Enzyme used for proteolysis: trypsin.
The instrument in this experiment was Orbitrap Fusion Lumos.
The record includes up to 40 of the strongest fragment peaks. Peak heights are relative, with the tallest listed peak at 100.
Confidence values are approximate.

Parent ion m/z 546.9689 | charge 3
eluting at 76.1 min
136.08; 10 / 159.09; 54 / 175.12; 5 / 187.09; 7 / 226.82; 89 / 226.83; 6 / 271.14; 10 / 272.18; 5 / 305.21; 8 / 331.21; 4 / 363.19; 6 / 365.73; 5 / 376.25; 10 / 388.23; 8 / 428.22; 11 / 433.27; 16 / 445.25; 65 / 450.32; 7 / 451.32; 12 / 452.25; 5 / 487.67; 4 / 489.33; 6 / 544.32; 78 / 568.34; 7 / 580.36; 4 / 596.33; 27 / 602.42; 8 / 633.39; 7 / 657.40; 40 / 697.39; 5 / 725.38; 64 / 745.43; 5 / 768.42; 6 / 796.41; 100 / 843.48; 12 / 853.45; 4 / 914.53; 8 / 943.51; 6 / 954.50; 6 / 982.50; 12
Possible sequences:
#1 [+304.2071]-AGYEAWLVGGGVR [confident, 99%]
PTMs: a TMTpro tag on the N-terminus
Calculated mass: 1637.8850 Da
Precursor error: -0.1 ppm
Intensity explained: 75%
Bond coverage: 11 of 12
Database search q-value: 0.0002
Measured neutral mass: 1637.885 Da
Fragment matches:
796.41 → b5
544.32 → y6
445.25 → y5
725.38 → b4
159.09 → immonium W
657.40 → y7
596.33 → b3
433.27 → b2
843.48 → y8
982.50 → b6
428.22 → y5-NH3
271.14 → int. VGGG
376.25 → b1
136.08 → immonium Y
388.23 → y4
914.53 → y9
305.21 → intact tag
568.34 → a3
954.50 → a6
768.42 → a5
697.39 → a4
175.12 → y1
331.21 → y3